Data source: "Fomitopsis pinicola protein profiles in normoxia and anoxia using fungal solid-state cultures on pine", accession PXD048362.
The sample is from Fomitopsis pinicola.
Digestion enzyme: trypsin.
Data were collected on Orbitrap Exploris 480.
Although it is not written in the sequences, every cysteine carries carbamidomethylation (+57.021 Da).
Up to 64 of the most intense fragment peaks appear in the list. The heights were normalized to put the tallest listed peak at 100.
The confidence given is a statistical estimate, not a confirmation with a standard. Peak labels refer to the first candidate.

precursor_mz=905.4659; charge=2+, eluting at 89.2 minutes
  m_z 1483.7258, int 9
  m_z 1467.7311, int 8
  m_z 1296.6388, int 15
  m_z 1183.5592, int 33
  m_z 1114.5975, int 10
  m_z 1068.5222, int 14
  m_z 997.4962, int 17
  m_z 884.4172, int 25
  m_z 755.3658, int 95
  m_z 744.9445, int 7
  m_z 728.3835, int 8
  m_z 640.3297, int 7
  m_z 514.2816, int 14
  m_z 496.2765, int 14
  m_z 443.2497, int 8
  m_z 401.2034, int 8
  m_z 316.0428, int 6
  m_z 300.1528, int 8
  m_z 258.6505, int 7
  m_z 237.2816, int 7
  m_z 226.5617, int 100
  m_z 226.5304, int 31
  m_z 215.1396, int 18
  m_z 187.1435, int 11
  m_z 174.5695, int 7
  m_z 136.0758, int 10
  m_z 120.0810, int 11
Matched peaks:
a2	187.1435
b2	215.1396
internal-LDA	300.1528
b4	443.2497
b5-H2O	496.2765
b5	514.2816
y7	755.3658
y8	884.4172
y9	997.4962
y10	1068.5222
y11	1183.5592
y12	1296.6388
Sequence: TLLDAIDAIEPPSRPSD, secure
PTMs: none
Monoisotopic mass: 1808.9156 Da
Precursor mass error: +0.9 ppm
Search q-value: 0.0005
Cleavage: one end was not made by the enzyme
Residues the ladder does not order: T1-L2, L3-D4, P11-D17